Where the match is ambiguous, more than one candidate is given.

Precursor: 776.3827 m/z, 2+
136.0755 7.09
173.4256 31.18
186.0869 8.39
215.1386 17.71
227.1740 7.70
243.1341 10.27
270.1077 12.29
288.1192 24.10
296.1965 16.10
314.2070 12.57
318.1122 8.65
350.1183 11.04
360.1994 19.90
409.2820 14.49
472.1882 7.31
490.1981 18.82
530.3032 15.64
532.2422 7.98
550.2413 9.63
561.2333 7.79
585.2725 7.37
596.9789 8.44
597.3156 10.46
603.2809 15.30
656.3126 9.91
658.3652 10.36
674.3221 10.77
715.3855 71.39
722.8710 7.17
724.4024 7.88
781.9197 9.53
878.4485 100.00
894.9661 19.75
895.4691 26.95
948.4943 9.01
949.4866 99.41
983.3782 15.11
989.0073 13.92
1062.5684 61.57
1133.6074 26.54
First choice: ATDMALAYGQGIGGAR (confidence 0.99)
PTMs: none; Chemical formula: C65H106N20O22S; Calculated monoisotopic mass: 1550.7511 Da; Precursor error: -0.2 ppm; Intensity explained: 66%; Bonds covered: 9 of 15; Measured neutral mass: 1550.751 Da; Residues the ladder does not order: A1-D3, G11-I12, G13-R16
Annotation: 360.1994 -> y4+ | 530.3032 -> y6+ | 658.3652 -> y7+ | 715.3855 -> y8+ | 878.4485 -> y9+ | 949.4866 -> y10+ | 1062.5684 -> y11+ | 1133.6074 -> y12+ | 288.1192 -> b3+ | 490.1981 -> b5+ | 603.2809 -> b6+ | 674.3221 -> b7+ | 270.1077 -> b3-H2O+ | 472.1882 -> b5-H2O+ | 585.2725 -> b6-H2O+ | 656.3126 -> b7-H2O+ | 186.0869 -> int GQ | 318.1122 -> int DMA | 136.0755 -> immonium Y

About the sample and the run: Digestion was done with trypsin. Run on Orbitrap Fusion.